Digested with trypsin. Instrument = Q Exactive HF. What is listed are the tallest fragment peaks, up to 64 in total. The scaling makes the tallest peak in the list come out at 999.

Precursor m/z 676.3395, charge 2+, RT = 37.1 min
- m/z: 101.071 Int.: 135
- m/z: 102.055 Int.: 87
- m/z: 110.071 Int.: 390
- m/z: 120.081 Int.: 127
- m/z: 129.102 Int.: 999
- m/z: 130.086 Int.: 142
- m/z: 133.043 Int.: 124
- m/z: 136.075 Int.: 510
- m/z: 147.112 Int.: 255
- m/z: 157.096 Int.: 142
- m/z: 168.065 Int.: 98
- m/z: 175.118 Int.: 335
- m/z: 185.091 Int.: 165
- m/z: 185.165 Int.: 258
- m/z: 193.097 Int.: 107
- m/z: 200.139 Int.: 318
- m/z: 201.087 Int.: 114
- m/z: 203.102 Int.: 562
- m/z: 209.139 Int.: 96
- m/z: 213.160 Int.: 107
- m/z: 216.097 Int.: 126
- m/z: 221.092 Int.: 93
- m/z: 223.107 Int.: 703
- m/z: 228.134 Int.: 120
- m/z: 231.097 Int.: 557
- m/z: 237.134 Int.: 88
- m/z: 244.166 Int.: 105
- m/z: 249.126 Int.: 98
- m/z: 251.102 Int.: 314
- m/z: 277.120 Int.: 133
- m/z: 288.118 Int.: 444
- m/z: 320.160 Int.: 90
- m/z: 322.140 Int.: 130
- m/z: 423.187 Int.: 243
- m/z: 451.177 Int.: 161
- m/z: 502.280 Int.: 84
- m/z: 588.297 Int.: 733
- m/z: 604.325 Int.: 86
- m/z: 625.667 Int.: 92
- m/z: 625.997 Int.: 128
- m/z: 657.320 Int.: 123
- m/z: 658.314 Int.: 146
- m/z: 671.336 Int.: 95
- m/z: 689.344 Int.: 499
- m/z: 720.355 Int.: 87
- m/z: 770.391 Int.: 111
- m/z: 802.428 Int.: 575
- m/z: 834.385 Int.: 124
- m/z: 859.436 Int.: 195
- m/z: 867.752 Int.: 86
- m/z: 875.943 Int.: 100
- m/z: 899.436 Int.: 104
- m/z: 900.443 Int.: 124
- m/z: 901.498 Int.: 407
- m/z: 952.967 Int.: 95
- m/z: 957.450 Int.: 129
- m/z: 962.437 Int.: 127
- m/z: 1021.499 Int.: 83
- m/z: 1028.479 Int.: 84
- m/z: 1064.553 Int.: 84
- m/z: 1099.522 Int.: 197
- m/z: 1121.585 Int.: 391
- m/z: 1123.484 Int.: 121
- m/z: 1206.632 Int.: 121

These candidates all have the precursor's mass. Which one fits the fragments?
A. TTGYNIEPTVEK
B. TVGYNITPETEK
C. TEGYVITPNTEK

Best fit: C
b and y ion matches: 3 for A, 1 for B and 10 for C.

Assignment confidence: 0.99
Fragment matches: 147.112 [y1+ +K], 588.297 [y5+], 689.344 [y6+ +T], 802.428 [y7+ +I], 901.498 [y8+ +V], 1064.553 [y9+ +Y], 1121.585 [y10+ +G], 231.097 [b2+ +TE], 288.118 [b3+ +G], 451.177 [b4+ +Y], 129.102 [y1-H2O+], 130.086 [y1-NH3+], 671.336 [y6-H2O+], 203.102 [a2+], 423.187 [a4+], 185.165 [internal VI-CO], 193.097 [internal GY-CO], 213.160 [internal VI], 216.097 [internal NT], 221.092 [internal GY], 320.160 [internal GYV], 102.055 [E immonium], 136.075 [Y immonium]
Probably mixed in: SYAEELMNHGAK (2+), giving 251.102 [b2+], 322.140 [b3+], 770.391 [y7+], 899.436 [y8+], 1028.479 [y9+], 1099.522 [y10+]